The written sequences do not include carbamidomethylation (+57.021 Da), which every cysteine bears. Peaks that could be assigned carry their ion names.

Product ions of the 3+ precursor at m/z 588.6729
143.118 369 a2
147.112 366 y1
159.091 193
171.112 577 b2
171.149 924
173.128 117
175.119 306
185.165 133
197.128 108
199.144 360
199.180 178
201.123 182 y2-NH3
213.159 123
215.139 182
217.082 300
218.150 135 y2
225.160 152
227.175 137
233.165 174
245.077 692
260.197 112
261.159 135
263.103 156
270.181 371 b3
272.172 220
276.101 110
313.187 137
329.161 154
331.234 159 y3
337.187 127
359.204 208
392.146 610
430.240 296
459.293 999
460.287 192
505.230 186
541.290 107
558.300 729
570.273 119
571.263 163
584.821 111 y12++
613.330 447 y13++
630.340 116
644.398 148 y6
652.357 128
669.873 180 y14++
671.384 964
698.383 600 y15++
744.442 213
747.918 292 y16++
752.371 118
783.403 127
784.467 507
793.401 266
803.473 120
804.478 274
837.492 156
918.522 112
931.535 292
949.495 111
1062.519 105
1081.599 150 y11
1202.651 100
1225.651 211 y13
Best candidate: VAVVGLGSGGSHVAIELAK
Confidence in the match: 0.99
Mods: none | Formula: C78H134N22O24 | Calculated mass: 1762.9941 Da | Cleavages seen: 11 of 18 | Order not fixed by the main ion series: V1-A2, G9-V13, A14-E16
Likely interfering peptide: DEFLIQASPR [z=2] - y1 175.119, b2 245.077, y2 272.172, y3 359.204, b3 392.146, y4 430.240, b4 505.230, y5 558.300, y6 671.384, y7 784.467, y8 931.535

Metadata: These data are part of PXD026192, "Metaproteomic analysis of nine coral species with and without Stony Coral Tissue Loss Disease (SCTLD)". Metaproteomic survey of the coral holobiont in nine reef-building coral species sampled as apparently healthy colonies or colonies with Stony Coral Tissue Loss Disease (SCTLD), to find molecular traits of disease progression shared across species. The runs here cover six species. Experimental condition: organism: Meandrina meandrites; material: coral nubbin (tissue with skeleton). For digestion, trypsin was used. Analysis was carried out on Orbitrap Fusion Lumos.